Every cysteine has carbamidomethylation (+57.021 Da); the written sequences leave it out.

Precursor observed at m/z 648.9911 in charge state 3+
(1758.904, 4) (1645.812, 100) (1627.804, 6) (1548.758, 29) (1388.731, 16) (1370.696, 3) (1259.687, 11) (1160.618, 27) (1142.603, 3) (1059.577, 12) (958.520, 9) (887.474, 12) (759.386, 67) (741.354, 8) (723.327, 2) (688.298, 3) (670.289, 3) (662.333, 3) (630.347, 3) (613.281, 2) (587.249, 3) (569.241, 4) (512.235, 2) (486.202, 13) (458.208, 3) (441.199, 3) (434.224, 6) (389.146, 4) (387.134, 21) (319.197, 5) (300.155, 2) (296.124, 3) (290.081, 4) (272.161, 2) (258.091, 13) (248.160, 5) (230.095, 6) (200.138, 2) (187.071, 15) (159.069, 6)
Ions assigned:
mz,ion
187.071,b2
200.138,AK internal
230.095,PC-CO internal
248.160,y2
258.091,PC internal
272.161,a3
290.081,CE internal
300.155,b3
319.197,y3
387.134,PCE internal
389.146,CEV internal
434.224,y4
441.199,PLDD internal
486.202,PCEV internal
512.235,PLDDA internal
587.249,PCEVT internal
613.281,PLDDAT internal
630.347,y12 2+
662.333,y6
688.298,PCEVTT internal
759.386,y7
887.474,y8
958.520,y9
1059.577,y10
1142.603,y11-H2O
1160.618,y11
1259.687,y12
1370.696,y13-H2O
1388.731,y13
1548.758,y14
1627.804,y15-H2O
1645.812,y15
1758.904,y16
Candidate: GEIPCEVTTAKPLDDATK (prob. 0.99)
PTMs: only the fixed ones; Chemical formula: C82H137N21O31S; Calculated mass: 1943.9510 Da; Mass error: +0.2 ppm; Matched intensity: 93%; Backbone bonds with an ion: 14 of 17; Protein match: Oligomycin sensitivity conferral protein (g.11618, A0A1B6EK86); Measured neutral mass: 1943.951 Da

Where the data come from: Conditions of this sample: organism: Cuerna striata; material: spermatostyles (pooled from several males); extract: SDS-PAGE gel slice, in-gel tryptic digest; fraction: gel slice 3. Digestion protease: trypsin. MS/MS acquired on Orbitrap Fusion Lumos.